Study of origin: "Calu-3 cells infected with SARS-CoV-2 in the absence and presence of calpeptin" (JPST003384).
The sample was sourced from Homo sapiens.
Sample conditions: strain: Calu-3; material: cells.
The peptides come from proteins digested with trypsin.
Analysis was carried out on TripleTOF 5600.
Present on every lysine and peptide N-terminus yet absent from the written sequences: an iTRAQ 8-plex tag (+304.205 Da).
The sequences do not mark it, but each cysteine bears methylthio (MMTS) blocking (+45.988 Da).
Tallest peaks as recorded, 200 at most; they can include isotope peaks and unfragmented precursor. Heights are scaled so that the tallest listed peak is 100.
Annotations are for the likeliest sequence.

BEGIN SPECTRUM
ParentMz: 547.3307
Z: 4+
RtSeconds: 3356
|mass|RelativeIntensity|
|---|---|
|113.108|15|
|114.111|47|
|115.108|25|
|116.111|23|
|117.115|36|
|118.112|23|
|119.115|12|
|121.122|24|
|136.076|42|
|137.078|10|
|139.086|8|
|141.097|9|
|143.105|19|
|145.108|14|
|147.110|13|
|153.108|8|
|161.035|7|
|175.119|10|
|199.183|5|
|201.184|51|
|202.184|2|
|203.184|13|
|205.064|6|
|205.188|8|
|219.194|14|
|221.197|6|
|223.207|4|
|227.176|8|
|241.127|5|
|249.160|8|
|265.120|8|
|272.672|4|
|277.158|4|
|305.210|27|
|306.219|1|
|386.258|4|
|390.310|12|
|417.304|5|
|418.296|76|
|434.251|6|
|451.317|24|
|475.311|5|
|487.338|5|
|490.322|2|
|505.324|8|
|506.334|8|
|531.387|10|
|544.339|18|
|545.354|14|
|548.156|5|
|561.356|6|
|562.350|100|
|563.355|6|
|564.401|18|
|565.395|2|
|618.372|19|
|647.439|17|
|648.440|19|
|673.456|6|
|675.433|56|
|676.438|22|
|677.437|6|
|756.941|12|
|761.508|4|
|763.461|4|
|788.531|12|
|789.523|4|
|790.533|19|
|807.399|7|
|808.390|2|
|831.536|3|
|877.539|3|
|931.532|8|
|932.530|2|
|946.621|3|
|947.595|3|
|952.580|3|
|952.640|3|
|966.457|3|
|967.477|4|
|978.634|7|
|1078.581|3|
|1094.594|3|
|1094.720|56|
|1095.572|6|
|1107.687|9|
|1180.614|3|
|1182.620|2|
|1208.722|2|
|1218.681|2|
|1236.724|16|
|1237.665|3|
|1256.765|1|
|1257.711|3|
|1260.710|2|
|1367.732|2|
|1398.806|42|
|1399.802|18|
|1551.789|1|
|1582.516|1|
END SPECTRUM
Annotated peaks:
  451.32 y1 +K
  564.40 y2 +L
  418.30 b1 +I
  505.32 b2 +S
  562.35 b3 +G
  675.43 b4 +L
  544.34 b3-H2O
  647.44 a4
  227.18 LI internal
  136.08 imm(Y)
  305.21 cleaved tag
  113.11 reporter
  114.11 reporter
  115.11 reporter
  116.11 reporter
  117.12 reporter
  118.11 reporter
  119.12 reporter
  121.12 reporter
  137.08 imm(Y) iso1
  563.36 b3 iso1
  676.44 b4 iso1
  677.44 b4 iso2
Peptide: ISGLIYEETRGVLK
How sure: near certain
Monoisotopic mass: 2185.2932 Da
Intensity explained: 50%
Bond coverage: 6 of 13
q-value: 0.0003
Taxon: Homo sapiens